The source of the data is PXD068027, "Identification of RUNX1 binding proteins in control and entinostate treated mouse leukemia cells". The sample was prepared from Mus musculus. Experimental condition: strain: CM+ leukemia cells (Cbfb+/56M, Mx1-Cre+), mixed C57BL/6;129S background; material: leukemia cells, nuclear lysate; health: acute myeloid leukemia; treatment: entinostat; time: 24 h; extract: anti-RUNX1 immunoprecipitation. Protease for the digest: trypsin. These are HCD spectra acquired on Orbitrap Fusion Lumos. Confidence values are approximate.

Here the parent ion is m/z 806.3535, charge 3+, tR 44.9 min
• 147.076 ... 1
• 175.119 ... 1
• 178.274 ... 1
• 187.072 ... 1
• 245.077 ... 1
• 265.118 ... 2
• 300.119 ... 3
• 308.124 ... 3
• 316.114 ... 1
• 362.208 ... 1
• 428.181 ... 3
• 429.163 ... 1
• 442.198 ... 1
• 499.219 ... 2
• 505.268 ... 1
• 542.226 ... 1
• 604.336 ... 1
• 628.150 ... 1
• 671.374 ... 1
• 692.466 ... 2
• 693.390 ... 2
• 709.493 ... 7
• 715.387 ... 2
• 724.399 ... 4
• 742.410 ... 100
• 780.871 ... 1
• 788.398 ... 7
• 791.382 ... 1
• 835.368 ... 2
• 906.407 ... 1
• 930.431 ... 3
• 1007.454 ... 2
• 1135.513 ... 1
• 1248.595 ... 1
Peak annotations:
835.368  y7
906.407  y8 +A
1007.454  y9 +T
1135.513  y10 +Q
1248.595  y11 +L
780.871  y15^2+
930.431  y18^2+ +PDS
300.119  b3 +(+42.01)-AAD
429.163  b4 +E
Candidate: (+42.01)-AADEEPDSPSGALQTAAEEEETK
Probability: 35%
Other contenders: none found